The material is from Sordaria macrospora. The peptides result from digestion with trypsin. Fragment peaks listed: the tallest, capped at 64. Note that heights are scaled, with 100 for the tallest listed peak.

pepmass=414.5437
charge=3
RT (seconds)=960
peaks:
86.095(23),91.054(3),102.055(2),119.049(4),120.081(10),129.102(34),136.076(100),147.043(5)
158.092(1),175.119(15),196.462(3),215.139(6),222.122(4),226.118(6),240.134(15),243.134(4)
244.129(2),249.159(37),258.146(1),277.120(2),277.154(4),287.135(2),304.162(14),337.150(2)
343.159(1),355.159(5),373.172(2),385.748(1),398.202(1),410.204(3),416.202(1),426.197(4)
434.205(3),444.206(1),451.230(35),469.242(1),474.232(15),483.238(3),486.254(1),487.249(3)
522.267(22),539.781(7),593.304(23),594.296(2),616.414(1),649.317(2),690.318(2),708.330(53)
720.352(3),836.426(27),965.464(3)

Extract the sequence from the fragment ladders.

Precursor m/z = 414.5437, charge = 3+, neutral mass = 1240.609 Da.

From the C-terminus, the y series, with water plus one proton (19.018) as its origin:
y1 175.119: +156.101 = R
y2 304.162: +129.043 = E
y3 451.230: +147.068 = F
y4 522.267: +71.037 = A
y5 593.304: +71.037 = A
y6 708.330: +115.026 = D
y7 836.426: +128.096 = K
y8 965.464: +129.038 = E
Spacing between the final y ion and MH+: 276.15 = a mass that would fit L/I + Y

b-ion ladder, read starting at the N-terminus, from a single proton (1.007):
b2 277.154: +276.147 = a mass that would fit L/I + Y
b(n) 649.317: +372.163 = a gap consistent with W + W
b(n) 720.352: +71.035 = A

Result: {276.147}EKDAAFER, incomplete where a mass is shown.

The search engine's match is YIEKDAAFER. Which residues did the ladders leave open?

YI accounts for the 276.147 gap (calc. 276.147).
Whole peptide: calculated 1240.609 Da, measured 1240.609.

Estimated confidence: 99%
Peak assignments: y1 +R = 175.12, y2 +E = 304.16, y3 +F = 451.23, y3 2+ = 226.12, y4 +A = 522.27, y5 +A = 593.30, y6 +D = 708.33, y7 +K = 836.43, y8 +E = 965.46, y8 2+ = 483.24, y9 2+ +I = 539.78, b2 +YI = 277.15, b5 +EKD = 649.32, b6 +A = 720.35, y1-NH3 = 158.09, y2-NH3 = 287.14, y3-NH3 = 434.21, y6-H2O = 690.32, y7-NH3 2+ = 410.20, y8-H2O 2+ = 474.23, a2 = 249.16, internal IE-CO = 215.14, internal EK-H2O = 240.13, internal IE = 243.13, internal KD = 244.13, internal EK = 258.15, internal FE = 277.12, internal EKD-H2O = 355.16, internal EKD = 373.17, internal EKDA = 444.21, internal IEKD = 486.25, imm L/I = 86.10, imm E = 102.06, imm F = 120.08, imm Y = 136.08